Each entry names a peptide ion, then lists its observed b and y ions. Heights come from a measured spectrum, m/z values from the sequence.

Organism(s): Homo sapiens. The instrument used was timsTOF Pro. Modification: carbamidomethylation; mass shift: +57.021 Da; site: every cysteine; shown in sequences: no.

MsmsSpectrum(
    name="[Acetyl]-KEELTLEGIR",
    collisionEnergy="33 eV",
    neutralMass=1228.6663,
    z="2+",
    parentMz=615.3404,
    ions={288.203: (20, "y2"), 300.155: (24, "b2"), 345.224: (33, "y3"), 429.198: (19, "b3"), 474.267: (24, "y4"), 542.282: (13, "b4"), 587.351: (35, "y5"), 643.330: (4, "b5"), 688.399: (77, "y6"), 756.414: (10, "b6"), 801.483: (61, "y7"), 885.456: (13, "b7"), 930.525: (100, "y8"), 942.478: (13, "b8"), 1055.562: (13, "b9"), 1059.568: (45, "y9")}
)

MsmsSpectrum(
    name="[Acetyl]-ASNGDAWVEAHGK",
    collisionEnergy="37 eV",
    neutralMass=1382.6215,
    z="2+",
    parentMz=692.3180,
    ions={204.134: (72, "y2"), 315.130: (82, "b3"), 341.193: (97, "y3"), 412.230: (100, "y4"), 487.178: (74, "b5"), 541.273: (92, "y5"), 558.215: (56, "b6"), 640.341: (42, "y6"), 744.295: (35, "b7"), 826.421: (75, "y7"), 843.363: (49, "b8"), 897.458: (76, "y8"), 1012.485: (37, "y9"), 1043.443: (73, "b10"), 1069.506: (56, "y10"), 1180.502: (11, "b11"), 1183.549: (39, "y11"), 1270.581: (59, "y12")}
)

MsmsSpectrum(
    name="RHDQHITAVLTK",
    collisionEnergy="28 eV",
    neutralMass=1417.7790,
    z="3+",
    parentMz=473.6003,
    ions={248.160: (57, "y2"), 337.660: (47, "b5++"), 361.245: (16, "y3"), 394.202: (58, "b6++"), 409.194: (100, "b3"), 441.774: (42, "y8++"), 444.725: (46, "b7++"), 460.313: (45, "y4"), 480.244: (42, "b8++"), 529.778: (46, "b9++"), 531.350: (31, "y5"), 537.253: (53, "b4"), 632.398: (43, "y6"), 636.844: (31, "b11++"), 674.312: (52, "b5"), 745.482: (56, "y7"), 787.396: (17, "b6"), 882.541: (29, "y8"), 959.481: (50, "b8"), 1010.599: (31, "y9"), 1058.549: (7, "b9")}
)

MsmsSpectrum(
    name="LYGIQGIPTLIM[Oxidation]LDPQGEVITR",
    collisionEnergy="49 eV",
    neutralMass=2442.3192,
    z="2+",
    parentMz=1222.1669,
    ions={277.155: (24, "b2"), 334.176: (64, "b3"), 389.251: (51, "y3"), 447.260: (48, "b4"), 488.319: (27, "y4"), 575.319: (25, "b5"), 617.362: (33, "y5"), 632.340: (60, "b6"), 674.383: (26, "y6"), 745.424: (100, "b7"), 802.442: (41, "y7"), 842.477: (14, "b8"), 899.495: (54, "y8"), 943.525: (34, "b9"), 1014.521: (6, "y9"), 1056.609: (32, "b10"), 1127.605: (24, "y10"), 1169.693: (6, "b11"), 1274.641: (22, "y11"), 1387.725: (17, "y12"), 1544.839: (21, "b14"), 1698.910: (22, "y15")}
)

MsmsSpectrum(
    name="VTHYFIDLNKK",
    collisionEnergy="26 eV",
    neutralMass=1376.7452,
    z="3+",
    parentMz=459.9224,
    ions={201.123: (100, "b2"), 275.208: (34, "y2"), 338.182: (34, "b3"), 381.203: (18, "b6++"), 389.251: (50, "y3"), 501.246: (52, "b4"), 502.335: (44, "y4"), 520.792: (41, "y8++"), 589.322: (63, "y9++"), 617.362: (45, "y5"), 639.846: (87, "y10++"), 648.314: (25, "b5"), 730.446: (69, "y6"), 877.514: (9, "y7"), 1040.578: (29, "y8")}
)

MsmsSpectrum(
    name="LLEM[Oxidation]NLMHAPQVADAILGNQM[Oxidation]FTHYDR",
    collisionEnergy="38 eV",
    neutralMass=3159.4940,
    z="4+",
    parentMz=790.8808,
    ions={295.638: (55, "y4++"), 503.253: (93, "b4"), 590.268: (45, "y4"), 691.316: (50, "y5"), 697.352: (84, "b12++"), 732.871: (58, "b13++"), 790.384: (63, "b14++"), 791.378: (59, "y13++"), 825.903: (100, "b15++"), 838.384: (28, "y6"), 848.891: (46, "y14++"), 884.410: (66, "y15++"), 985.420: (30, "y7"), 1024.519: (46, "b19++"), 1069.517: (26, "b9"), 1113.478: (10, "y8"), 1284.543: (26, "y10")}
)

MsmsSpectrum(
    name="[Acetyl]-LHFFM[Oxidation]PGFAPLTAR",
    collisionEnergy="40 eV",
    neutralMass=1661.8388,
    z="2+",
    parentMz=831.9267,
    ions={246.156: (62, "y2"), 293.161: (65, "b2"), 347.204: (62, "y3"), 440.229: (100, "b3"), 460.288: (30, "y4"), 557.341: (40, "y5"), 587.298: (50, "b4"), 628.378: (38, "y6"), 734.333: (46, "b5"), 775.446: (21, "y7"), 831.386: (38, "b6"), 832.468: (74, "y8"), 929.520: (93, "y9"), 1035.476: (18, "b8"), 1076.556: (33, "y10"), 1106.513: (21, "b9"), 1223.624: (38, "y11"), 1370.693: (14, "y12")}
)

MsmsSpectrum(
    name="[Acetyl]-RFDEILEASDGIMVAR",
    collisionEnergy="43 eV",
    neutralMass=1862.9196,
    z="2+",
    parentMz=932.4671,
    ions={461.214: (89, "b3"), 476.265: (80, "y4"), 589.349: (100, "y5"), 590.257: (36, "b4"), 646.370: (79, "y6"), 703.341: (43, "b5"), 816.425: (40, "b6"), 848.429: (32, "y8"), 919.467: (57, "y9"), 1016.505: (71, "b8"), 1048.509: (15, "y10"), 1218.564: (35, "b10"), 1403.720: (13, "y13")}
)

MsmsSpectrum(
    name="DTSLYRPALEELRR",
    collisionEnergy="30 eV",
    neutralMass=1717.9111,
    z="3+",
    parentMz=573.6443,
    ions={217.082: (11, "b2"), 222.656: (20, "y3++"), 287.177: (23, "y4++"), 304.114: (12, "b3"), 331.220: (15, "y2"), 351.698: (10, "y5++"), 368.685: (10, "b6++"), 408.240: (10, "y6++"), 417.198: (9, "b4"), 443.759: (10, "y7++"), 444.304: (19, "y3"), 492.285: (41, "y8++"), 509.272: (14, "b9++"), 570.336: (8, "y9++"), 573.347: (25, "y4"), 580.261: (7, "b5"), 651.867: (48, "y10++"), 702.389: (20, "y5"), 708.410: (8, "y11++"), 736.362: (15, "b6"), 751.926: (100, "y12++"), 772.907: (28, "b13++"), 802.449: (7, "y13++"), 815.473: (2, "y6"), 833.415: (2, "b7"), 886.510: (5, "y7"), 904.452: (10, "b8"), 983.563: (25, "y8"), 1017.536: (2, "b9"), 1146.579: (4, "b10"), 1275.622: (5, "b11")}
)

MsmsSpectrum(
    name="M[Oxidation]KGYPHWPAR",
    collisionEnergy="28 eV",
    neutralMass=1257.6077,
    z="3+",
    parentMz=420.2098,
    ions={276.138: (16, "b2"), 333.159: (36, "b3"), 333.677: (60, "y5++"), 343.209: (100, "y3"), 492.246: (17, "y8++"), 496.222: (46, "b4"), 529.288: (96, "y4"), 556.293: (67, "y9++"), 593.275: (13, "b5"), 666.347: (55, "y5"), 730.334: (25, "b6"), 763.400: (61, "y6"), 926.463: (19, "y7")}
)

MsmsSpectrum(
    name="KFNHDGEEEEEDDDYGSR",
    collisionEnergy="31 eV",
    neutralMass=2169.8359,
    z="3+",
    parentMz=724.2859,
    ions={319.172: (44, "y3"), 390.214: (49, "b3"), 414.685: (69, "b7++"), 482.236: (44, "y4"), 527.273: (47, "b4"), 543.205: (40, "y9++"), 543.728: (31, "b9++"), 597.263: (100, "y5"), 608.249: (74, "b10++"), 642.299: (34, "b5"), 672.247: (42, "y11++"), 672.771: (66, "b11++"), 712.290: (29, "y6"), 730.284: (52, "b12++"), 822.793: (56, "y14++"), 827.317: (80, "y7"), 828.363: (33, "b7"), 845.311: (45, "b14++"), 891.322: (55, "y15++"), 948.344: (49, "y16++"), 956.359: (74, "y8"), 957.406: (35, "b8"), 1021.878: (28, "y17++"), 1085.402: (16, "y9"), 1086.449: (31, "b9"), 1214.444: (45, "y10")}
)

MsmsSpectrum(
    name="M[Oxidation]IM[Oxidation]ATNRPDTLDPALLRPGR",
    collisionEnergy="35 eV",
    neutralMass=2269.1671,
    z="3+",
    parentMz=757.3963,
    ions={299.693: (5, "y5++"), 329.193: (18, "y3"), 356.235: (26, "y6++"), 391.753: (34, "y7++"), 440.280: (100, "y8++"), 485.294: (7, "y4"), 598.378: (24, "y5"), 604.859: (12, "y11++"), 696.318: (17, "b12++"), 710.899: (15, "y13++"), 711.462: (21, "y6"), 879.552: (26, "y8"), 896.495: (24, "y16++"), 1062.471: (17, "b9"), 1391.629: (21, "b12")}
)